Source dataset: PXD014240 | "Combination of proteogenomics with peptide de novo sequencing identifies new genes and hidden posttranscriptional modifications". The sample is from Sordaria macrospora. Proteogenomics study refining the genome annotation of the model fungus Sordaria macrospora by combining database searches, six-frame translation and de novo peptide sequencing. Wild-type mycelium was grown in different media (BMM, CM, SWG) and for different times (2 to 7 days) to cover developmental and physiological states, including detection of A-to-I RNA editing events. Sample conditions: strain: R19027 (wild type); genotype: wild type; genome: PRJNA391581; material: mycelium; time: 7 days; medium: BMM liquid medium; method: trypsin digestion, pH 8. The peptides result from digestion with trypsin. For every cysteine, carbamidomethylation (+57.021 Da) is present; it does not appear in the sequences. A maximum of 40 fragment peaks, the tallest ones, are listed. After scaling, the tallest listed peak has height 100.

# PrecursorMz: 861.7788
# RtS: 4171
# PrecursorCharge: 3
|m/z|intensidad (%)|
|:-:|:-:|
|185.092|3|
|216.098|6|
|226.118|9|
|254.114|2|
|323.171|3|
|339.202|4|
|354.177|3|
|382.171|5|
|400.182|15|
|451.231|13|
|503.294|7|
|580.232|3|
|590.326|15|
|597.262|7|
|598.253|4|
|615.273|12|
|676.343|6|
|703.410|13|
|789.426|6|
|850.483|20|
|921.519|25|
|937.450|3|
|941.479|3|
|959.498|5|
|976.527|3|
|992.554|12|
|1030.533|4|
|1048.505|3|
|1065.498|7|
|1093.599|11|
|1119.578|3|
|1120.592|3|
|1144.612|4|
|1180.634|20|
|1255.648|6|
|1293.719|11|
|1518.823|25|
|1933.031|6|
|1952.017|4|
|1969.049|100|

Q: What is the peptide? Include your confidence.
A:
1) TNPSSQPPQQPQLSTAAFLSSQLR	0.99

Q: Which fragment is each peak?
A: int(PS) 185.092, b2 216.098, int(QP) 226.118, int(QPP) 323.171, int(PQL) 339.202, int(PQQ) 354.177, b4-H2O 382.171, b4 400.182, int(QPPQ) 451.231, y4 503.294, y5 590.326, b6-H2O 597.262, b6-NH3 598.253, b6 615.273, int(PPQQPQ) 676.343, y6 703.410, y7 850.483, y8 921.519, y9 992.554, b10 1065.498, y10 1093.599, y11 1180.634, y12 1293.719, y14 1518.823, y18-NH3 1952.017, y18 1969.049

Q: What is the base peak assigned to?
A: m/z 1969.049 corresponds to y18, i.e. the last 18 residues (PPQQPQLSTAAFLSSQLR), charge 1+.